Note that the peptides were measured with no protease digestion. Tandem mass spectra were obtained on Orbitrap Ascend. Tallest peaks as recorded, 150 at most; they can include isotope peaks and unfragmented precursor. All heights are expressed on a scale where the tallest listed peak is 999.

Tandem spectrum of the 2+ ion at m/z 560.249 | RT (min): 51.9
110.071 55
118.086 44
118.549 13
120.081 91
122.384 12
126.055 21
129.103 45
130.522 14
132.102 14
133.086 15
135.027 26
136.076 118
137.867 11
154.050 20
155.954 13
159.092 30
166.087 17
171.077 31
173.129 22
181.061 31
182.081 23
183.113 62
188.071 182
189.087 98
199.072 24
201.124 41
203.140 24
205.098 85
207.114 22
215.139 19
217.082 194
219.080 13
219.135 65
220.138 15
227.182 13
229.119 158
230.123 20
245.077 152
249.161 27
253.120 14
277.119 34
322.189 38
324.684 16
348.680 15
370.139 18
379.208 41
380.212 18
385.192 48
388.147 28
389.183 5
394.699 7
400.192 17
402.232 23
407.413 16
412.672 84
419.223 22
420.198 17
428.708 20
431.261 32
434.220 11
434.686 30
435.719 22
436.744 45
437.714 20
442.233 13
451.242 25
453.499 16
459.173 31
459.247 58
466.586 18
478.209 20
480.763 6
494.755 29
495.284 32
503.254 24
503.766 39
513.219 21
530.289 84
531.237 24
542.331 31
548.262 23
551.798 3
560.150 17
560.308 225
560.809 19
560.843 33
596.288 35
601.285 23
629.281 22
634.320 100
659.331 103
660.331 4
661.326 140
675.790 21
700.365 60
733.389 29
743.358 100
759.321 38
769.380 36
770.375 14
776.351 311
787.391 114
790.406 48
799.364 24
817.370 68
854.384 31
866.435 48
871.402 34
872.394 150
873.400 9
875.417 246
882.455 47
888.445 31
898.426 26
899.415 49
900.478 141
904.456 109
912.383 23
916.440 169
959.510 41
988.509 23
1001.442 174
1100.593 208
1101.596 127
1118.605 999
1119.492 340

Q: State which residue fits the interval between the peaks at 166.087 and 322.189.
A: The two peaks differ by 156.102; this matches arginine (R), residue mass 156.101.

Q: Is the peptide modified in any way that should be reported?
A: No, none.

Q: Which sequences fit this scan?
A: DEVDMAHRF, 0.99

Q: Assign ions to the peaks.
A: y1 +F at 166.087, y2 +R at 322.189, y3 +H at 459.247, y4 +A at 530.289, y5 +M at 661.326, y6 +D at 776.351, y7 +V at 875.417, b2 +DE at 245.077, b4 +VD at 459.173, y6-NH3 at 759.321, a2 at 217.082, precursor at 1119.492, imm H at 110.071, imm F at 120.081
Probably mixed in: SENGVSKDVW, charge 2, m/z 560.77; its peaks: y1 at 205.098, b4 at 388.147, y5 at 634.320, y6 at 733.389, y7 at 790.406, b8 at 817.370, y8 at 904.456, b9 at 916.440